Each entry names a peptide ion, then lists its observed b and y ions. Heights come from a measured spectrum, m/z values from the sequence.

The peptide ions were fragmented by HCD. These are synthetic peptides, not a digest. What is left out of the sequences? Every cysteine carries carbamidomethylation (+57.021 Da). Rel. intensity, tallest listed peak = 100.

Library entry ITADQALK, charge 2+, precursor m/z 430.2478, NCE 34
147.113	49	y1
215.139	34	b2
260.197	45	y2
331.234	35	y3
459.293	30	y4
574.320	34	y5
600.299	8	b6
645.357	88	y6
746.404	100	y7

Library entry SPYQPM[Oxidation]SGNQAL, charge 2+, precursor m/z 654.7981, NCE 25
132.102	22	y1
185.092	5	b2
203.139	31	y2
348.155	10	b3
476.214	100	b4
720.302	23	b6
807.334	9	b7
833.382	44	y8
864.356	10	b8
978.399	20	b9
1106.457	32	b10
1177.494	14	b11

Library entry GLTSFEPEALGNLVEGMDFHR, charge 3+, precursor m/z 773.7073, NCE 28
171.113	13	b2
175.119	6	y1
272.160	9	b3
312.178	2	y2
353.160	2	y5^2+
459.246	5	y3
506.261	3	b5
574.273	4	y4
609.290	2	y10^2+
635.304	5	b6
637.801	3	y11^2+
694.343	5	y12^2+
705.314	4	y5
729.862	4	y13^2+
762.335	14	y6
842.909	100	y15^2+
891.378	19	y7
907.431	18	y16^2+
980.965	20	y17^2+
990.446	12	y8
1024.481	20	y18^2+
1075.005	8	y19^2+
1103.530	4	y9
1217.573	4	y10
1274.595	9	y11
1387.679	6	y12

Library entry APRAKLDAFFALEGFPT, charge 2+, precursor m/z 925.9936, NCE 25
217.118	56	y2
325.198	1	b3
364.187	5	y3
396.235	1	b4
421.208	1	y4
524.330	1	b5
559.311	2	b10^2+
594.830	6	b11^2+
651.372	7	b12^2+
663.335	2	y6
715.893	15	b13^2+
734.372	1	y7
744.404	35	b14^2+
752.441	6	b7
817.938	100	b15^2+
823.478	3	b8
866.464	6	b16^2+
881.440	1	y8
970.547	5	b9
1117.615	5	b10
1188.652	5	b11
1301.736	5	b12
1430.779	5	b13
1487.801	5	b14
1634.869	23	b15

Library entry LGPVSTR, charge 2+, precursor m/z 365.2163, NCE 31
171.113	11	b2
175.119	12	y1
268.166	2	b3
276.167	4	y2
280.164	100	y5^2+
308.674	7	y6^2+
363.199	78	y3
462.267	58	y4
559.320	39	y5
616.341	73	y6

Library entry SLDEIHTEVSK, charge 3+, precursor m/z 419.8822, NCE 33
147.113	45	y1
201.123	39	b2
234.145	56	y2
316.150	4	b3
333.213	14	y3
350.685	49	y6^2+
407.227	44	y7^2+
462.256	16	y4
471.748	11	y8^2+
529.262	100	y9^2+
563.304	55	y5
585.804	9	y10^2+
700.362	67	y6
796.384	2	b7
813.446	14	y7
942.489	2	y8
1057.516	3	y9

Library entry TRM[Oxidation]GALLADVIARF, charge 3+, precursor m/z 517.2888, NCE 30
166.086	8	y1
253.658	2	y4^2+
258.156	1	b2
267.129	6	b5^2+
303.192	4	y5^2+
322.187	6	y2
323.671	10	b6^2+
380.213	20	b7^2+
393.224	51	y3
396.224	1	y7^2+
405.191	1	b3
415.731	8	b8^2+
452.766	1	y8^2+
462.213	1	b4
473.245	17	b9^2+
506.309	100	y4
522.779	2	b10^2+
533.250	20	b5
573.338	2	y11^2+
605.377	43	y5
646.334	89	b6
692.890	6	b13^2+
720.404	82	y6
759.418	33	b7
791.441	63	y7
830.455	8	b8
904.525	8	y8
945.482	29	b9
1017.609	1	y9
1044.551	7	b10

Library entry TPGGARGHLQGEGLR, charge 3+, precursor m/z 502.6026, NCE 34
175.119	8	y1
199.108	8	b2
256.129	1	b3
345.224	8	y3
367.688	5	b8^2+
386.719	2	y7^2+
424.230	3	b9^2+
455.249	1	y8^2+
474.267	3	y4
488.260	9	b10^2+
516.770	2	b11^2+
531.289	26	y5
581.292	2	b12^2+
597.310	2	b7
597.329	2	y11^2+
609.802	1	b13^2+
625.839	13	y12^2+
654.350	100	y13^2+
659.347	18	y6
702.876	26	y14^2+
734.369	7	b8
772.431	3	y7
847.453	2	b9

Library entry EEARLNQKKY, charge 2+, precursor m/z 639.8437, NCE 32
310.176	45	y2
486.231	10	b4
510.801	25	y8^2+
549.307	84	b9^2+
713.358	17	b6
841.416	34	b7
969.511	100	b8

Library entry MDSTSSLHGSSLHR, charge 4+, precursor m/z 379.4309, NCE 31
156.593	3	y2^2+
175.119	25	y1
213.135	1	y3^2+
247.075	9	b2
256.651	1	y4^2+
265.140	6	y7^3+
300.167	1	y5^2+
302.835	1	y8^3+
312.178	18	y2
328.677	5	y6^2+
331.846	1	y9^3+
334.107	1	b3
360.856	2	y10^3+
394.539	1	y11^3+
397.207	92	y7^2+
453.749	10	y8^2+
497.265	19	y9^2+
512.294	10	y4
540.781	54	y10^2+
591.305	27	y11^2+
599.326	18	y5
634.821	4	y12^2+
656.347	100	y6
793.406	31	y7
906.490	3	y8
993.522	3	y9

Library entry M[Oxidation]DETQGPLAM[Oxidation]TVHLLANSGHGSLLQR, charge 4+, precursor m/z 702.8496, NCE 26
175.119	1	y1
263.070	22	b2
392.112	24	b3
405.733	2	y7^2+
477.759	1	y9^2+
493.160	10	b4
501.611	1	y14^3+
534.781	2	y10^2+
570.299	1	y11^2+
616.378	1	y5
617.328	5	y17^3+
621.218	7	b5
626.841	4	y12^2+
641.007	10	y18^3+
673.399	9	y6
678.240	4	b6
683.383	4	y13^2+
711.053	37	y20^3+
730.060	100	y21^3+
751.913	13	y14^2+
772.746	22	y22^3+
801.447	5	y15^2+
806.429	31	y23^3+
849.443	9	y24^3+
851.971	5	y16^2+
887.785	3	y25^3+
925.489	6	y17^2+
954.512	1	y9
961.007	7	y18^2+
1017.549	3	y19^2+
1066.076	4	y20^2+
1094.586	11	y21^2+
1139.592	1	y11

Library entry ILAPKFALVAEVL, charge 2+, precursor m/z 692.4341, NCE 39
132.102	25	y1
227.175	100	b2
231.170	54	y2
298.213	24	b3
371.237	5	b7^2+
395.265	2	b4
427.779	10	b8^2+
477.313	5	b9^2+
523.360	2	b5
670.429	16	b6
741.466	36	b7
854.550	73	b8
953.618	26	b9
1024.655	17	b10
1153.698	10	b11